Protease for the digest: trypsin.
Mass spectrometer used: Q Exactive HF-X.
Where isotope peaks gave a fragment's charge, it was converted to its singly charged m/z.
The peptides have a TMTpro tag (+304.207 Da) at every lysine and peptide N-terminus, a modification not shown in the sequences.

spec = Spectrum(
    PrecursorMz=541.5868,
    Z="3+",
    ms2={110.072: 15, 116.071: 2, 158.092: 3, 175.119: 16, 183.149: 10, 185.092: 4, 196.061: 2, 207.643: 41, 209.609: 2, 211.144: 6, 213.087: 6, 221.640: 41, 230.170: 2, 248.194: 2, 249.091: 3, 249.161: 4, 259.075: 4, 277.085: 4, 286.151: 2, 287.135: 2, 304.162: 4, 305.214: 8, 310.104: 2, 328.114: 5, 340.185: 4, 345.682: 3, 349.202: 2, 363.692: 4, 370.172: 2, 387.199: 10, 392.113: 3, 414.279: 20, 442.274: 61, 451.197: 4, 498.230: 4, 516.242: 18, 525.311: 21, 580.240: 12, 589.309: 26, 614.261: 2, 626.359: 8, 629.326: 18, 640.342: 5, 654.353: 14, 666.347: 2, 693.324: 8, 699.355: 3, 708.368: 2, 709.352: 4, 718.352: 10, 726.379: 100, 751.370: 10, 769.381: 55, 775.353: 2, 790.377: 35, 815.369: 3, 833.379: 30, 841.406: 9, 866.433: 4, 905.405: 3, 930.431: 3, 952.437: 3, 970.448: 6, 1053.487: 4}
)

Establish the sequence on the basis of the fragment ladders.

Precursor neutral mass is 1621.739 Da (m/z 541.5868, charge state 3+).

y fragments, read from the C-terminus, starting with one water and one proton (19.018):
y1 175.119: +156.101 = R
y2 304.162: +129.043 = E
y3 451.197: +147.035 = M(+15.99)
y4 580.240: +129.043 = E
y5 693.324: +113.084 = L/I
y6 790.377: +97.053 = P
y7 905.405: +115.028 = D
The last y ion falls 717.34 short of MH+, which corresponds to a gap of unknown composition

Starting from a proton (1.007), the b series reads from the N-terminus:
b1 442.274: +441.267 = H with the terminal +304.21
b2 589.309: +147.035 = M(+15.99)
b3 718.352: +129.043 = E
b4 833.379: +115.027 = D
b5 930.431: +97.052 = P

Match = HM(+15.99)EDPLEM(+15.99)ER, mass (calc.) = 1621.740 Da. The masses do not tell L from I, so that choice is not read from the ladders.

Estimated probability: 0.99
Matched peaks: y1 +R (175.119), y2 +E (304.162), y3 +M(+15.99) (451.197), y4 +E (580.240), y5 +L (693.324), y6 +P (790.377), y7 +D (905.405), b1 +H (442.274), b1^2+ (221.640), b2 +M(+15.99) (589.309), b3 +E (718.352), b4 +D (833.379), b5 +P (930.431), y1-17 (158.092), y2-18 (286.151), y2-17 (287.135), y3-64 (387.199), y4-64 (516.242), y5-64 (629.326), y6-64 (726.379), y7-64 (841.406), y8-64 (970.448), b2-64 (525.311), b3-64 (654.353), b4-64 (769.381), b4-18 (815.369), b5-64 (866.433), a1 (414.279), internal PL-28 (183.149), internal DP-28 (185.092), internal PL (211.144), internal DP (213.087), internal M(+15.99)E-28 (249.091), internal M(+15.99)E-18 (259.075), internal M(+15.99)E (277.085), internal PLE (340.185), internal M(+15.99)ED (392.113), immonium H (110.072), intact tag (305.214)